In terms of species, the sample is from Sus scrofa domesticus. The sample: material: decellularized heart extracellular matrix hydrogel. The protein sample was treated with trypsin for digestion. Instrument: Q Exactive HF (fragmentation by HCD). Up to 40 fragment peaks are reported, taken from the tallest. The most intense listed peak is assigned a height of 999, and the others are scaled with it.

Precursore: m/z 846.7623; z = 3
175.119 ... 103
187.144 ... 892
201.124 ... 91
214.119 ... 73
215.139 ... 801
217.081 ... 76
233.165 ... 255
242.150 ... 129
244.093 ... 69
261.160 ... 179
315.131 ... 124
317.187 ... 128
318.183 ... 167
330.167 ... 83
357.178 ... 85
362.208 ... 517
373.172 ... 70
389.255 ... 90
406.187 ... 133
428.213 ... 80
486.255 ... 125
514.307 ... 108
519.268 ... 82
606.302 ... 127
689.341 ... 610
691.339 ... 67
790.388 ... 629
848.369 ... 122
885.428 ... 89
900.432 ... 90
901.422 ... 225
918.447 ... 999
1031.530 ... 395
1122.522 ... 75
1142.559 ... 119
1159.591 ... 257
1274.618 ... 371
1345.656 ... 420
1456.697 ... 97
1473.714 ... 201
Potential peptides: no reliable match
Neutral mass: 2537.265 Da